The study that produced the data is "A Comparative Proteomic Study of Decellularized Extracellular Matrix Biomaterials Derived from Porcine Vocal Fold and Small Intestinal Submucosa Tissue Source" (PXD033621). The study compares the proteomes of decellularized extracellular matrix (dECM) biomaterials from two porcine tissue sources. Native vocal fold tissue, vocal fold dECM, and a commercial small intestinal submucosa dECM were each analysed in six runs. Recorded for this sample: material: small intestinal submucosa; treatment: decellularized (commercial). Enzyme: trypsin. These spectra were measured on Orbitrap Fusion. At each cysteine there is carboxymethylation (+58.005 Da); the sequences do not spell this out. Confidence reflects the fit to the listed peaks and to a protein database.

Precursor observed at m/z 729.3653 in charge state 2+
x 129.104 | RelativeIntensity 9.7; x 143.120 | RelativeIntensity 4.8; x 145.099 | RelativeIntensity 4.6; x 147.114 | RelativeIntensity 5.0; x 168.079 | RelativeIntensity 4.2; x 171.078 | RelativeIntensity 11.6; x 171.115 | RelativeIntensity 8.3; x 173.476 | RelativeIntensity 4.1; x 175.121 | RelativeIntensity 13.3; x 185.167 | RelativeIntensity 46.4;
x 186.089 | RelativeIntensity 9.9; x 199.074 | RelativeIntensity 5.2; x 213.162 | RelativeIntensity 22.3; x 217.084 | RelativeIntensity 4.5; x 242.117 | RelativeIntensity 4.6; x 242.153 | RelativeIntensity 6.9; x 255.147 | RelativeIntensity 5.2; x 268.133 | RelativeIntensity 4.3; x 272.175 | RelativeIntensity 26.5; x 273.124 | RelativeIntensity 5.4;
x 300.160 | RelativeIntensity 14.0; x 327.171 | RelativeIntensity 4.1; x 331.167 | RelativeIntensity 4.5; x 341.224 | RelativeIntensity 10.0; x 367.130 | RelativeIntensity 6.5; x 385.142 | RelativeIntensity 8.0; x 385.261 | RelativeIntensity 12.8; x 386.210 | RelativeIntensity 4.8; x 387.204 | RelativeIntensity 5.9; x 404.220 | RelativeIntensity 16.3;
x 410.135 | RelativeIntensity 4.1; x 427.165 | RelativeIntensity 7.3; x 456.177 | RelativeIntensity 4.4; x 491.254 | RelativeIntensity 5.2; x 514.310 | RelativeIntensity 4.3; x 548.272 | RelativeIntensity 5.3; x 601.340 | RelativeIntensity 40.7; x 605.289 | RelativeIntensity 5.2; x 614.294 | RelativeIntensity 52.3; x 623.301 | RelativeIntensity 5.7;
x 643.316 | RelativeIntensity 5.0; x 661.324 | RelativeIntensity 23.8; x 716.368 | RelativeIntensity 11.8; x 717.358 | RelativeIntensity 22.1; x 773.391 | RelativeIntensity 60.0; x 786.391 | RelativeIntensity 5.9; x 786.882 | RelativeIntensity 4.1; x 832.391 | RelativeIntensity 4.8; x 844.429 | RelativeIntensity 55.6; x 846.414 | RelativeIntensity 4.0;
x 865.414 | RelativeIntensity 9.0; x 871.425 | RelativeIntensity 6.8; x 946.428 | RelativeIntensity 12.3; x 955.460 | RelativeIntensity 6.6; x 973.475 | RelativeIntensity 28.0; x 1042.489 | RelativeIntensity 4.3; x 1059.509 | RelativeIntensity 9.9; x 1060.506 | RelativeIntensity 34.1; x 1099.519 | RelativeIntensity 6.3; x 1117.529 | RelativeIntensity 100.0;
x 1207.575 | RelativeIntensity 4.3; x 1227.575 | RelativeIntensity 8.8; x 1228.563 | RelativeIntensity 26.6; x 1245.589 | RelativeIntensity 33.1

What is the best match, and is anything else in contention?
#1 VIQGSEAGDSELPR | confident

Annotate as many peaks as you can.
- y1, 175.12
- a2, 185.17
- int QG, 186.09
- int SE-H2O, 199.07
- b2, 213.16
- int SE, 217.08
- int IQ, 242.15
- y2-NH3, 255.15
- y2, 272.18
- int QGS, 273.12
- b3, 341.22
- y3, 385.26
- int IQGS, 386.21
- y4, 514.31
- y5, 601.34
- y12-H2O^2+, 614.29
- y12^2+, 623.30
- y6, 716.37
- y7, 773.39
- y8, 844.43
- y9-H2O, 955.46
- y9, 973.48
- y10-H2O, 1042.49
- y10, 1060.51
- y11-H2O, 1099.52
- y11, 1117.53
- y12-H2O, 1227.58
- y12-NH3, 1228.56
- y12, 1245.59

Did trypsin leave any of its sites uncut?
There are none.

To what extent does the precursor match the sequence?
That is an error of +0.2 ppm, since the calculated m/z is 729.3652.

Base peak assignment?
Ion: y11. m/z: 1117.529. Corresponds to the last 11 residues (GSEAGDSELPR), charge 1+.